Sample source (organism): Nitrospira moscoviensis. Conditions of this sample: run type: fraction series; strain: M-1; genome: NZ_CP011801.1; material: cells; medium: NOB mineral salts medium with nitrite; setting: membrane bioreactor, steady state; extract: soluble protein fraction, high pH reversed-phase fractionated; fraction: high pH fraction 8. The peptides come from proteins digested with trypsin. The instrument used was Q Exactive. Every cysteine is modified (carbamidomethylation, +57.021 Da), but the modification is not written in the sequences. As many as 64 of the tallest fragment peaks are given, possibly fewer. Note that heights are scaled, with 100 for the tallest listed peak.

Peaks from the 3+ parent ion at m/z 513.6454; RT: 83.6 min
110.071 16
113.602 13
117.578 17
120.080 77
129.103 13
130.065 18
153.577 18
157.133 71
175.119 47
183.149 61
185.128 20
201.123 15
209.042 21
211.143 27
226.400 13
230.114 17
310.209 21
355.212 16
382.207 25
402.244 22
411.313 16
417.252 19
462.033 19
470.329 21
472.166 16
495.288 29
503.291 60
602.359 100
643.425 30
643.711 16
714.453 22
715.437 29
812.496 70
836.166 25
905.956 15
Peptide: QALSLLTPLVTQVR
Estimated probability: 0.90
Mods: none
Molecular formula: C69H123N19O20
Calculated mass: 1537.9192 Da
Mass error: -3.1 ppm
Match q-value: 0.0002
Protein: DNA 3'-5' helicase (NITMOv2_2264, A0A0K2GCJ6)
Protein positions: 326-339
Organism: Nitrospira moscoviensis
Neutral mass: 1537.914 Da
Residues whose order the peaks leave open: Q1-T7, Q12-V13
Ions assigned:
mz,ion
175.119,y1
310.209,internal PLV
382.207,b4-H2O
402.244,y3
495.288,b5-H2O
503.291,y4
602.359,y5
715.437,y6
812.496,y7